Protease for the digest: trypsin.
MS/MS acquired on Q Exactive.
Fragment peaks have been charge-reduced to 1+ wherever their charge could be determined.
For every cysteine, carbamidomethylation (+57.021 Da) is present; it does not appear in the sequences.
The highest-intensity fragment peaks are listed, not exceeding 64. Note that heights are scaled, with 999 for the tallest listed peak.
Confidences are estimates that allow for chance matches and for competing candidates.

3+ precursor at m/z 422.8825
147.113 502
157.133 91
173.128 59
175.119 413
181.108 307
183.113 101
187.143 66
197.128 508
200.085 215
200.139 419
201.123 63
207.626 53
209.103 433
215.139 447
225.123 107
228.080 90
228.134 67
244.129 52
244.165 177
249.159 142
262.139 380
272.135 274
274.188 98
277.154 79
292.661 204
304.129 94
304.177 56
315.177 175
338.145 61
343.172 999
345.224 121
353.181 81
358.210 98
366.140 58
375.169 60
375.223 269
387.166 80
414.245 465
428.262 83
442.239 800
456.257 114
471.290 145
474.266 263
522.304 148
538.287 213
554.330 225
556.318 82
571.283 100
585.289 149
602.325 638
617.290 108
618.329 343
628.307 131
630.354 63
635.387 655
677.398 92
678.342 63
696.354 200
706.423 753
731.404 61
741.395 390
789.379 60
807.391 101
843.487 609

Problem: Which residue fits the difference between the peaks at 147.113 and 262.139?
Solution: The residue mass of aspartate (D) is 115.027, which matches the gap of 115.026.

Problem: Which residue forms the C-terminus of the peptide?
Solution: K, that is, lysine.

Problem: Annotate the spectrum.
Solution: 147.113 -> y1 +K; 262.139 -> y2 +D; 375.223 -> y3 +I; 538.287 -> y4 +Y; 696.354 -> y6 +GT; 272.135 -> b2 +RD; 343.172 -> b3 +A; 442.239 -> b4 +V; 571.283 -> b5 +E; 628.307 -> b6 +G; 244.129 -> y2-H2O; 678.342 -> y6-H2O; 807.391 -> y7-H2O; 315.177 -> a3; 414.245 -> a4

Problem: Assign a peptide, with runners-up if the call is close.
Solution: RDAVEGTYIDK
Chance of being right: 0.99
Next best: nothing close

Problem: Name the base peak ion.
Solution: m/z 343.172 is b3: the first 3 residues (RDA), charge 1+.

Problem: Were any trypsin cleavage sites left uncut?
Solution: 1 altogether: after R1.

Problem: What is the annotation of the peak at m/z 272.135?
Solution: Ion b2 is the peak at m/z 272.135: the first 2 residues (RD), charge 1+.

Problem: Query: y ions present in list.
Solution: y1, y2, y3, y4 and y6.